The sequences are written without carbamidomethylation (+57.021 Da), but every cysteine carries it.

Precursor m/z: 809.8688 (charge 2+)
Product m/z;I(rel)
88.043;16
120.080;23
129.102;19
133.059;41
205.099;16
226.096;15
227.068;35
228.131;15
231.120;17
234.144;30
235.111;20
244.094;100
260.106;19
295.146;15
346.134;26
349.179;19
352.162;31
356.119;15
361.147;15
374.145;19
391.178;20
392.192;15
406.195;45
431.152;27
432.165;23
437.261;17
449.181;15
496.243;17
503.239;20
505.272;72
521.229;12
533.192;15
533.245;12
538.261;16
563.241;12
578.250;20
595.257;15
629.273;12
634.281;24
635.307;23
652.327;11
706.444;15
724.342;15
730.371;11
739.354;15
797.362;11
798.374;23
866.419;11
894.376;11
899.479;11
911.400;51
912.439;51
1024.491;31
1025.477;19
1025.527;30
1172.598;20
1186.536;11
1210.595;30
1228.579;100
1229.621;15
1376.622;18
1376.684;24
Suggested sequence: DQFGFINYEVGDSK (confidence 99%)
Mods: none | Elemental formula: C73H103N17O25 | Explained intensity: 44% | Stretches of unproven order: D1-Q2, G4-F5, Y8-E9, G11-D12, S13-K14
Ion assignments: 120.080 is imm(F); 129.102 is y1-H2O; 227.068 is b2-NH3; 234.144 is y2; 244.094 is b2; 352.162 is internal FGF; 406.195 is y4; 431.152 is b4-NH3; 505.272 is y5; 538.261 is internal FINY; 595.257 is b5; 797.362 is y7; 894.376 is y8-NH3; 911.400 is y8; 1024.491 is y9; 1210.595 is y11-H2O; 1228.579 is y11

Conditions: The sample was obtained from Homo sapiens. Sample details: strain: induced pluripotent stem cell line 606A1, passage 46; material: cell lysate. The proteins were cleaved with trypsin. Data acquired on TripleTOF 5600.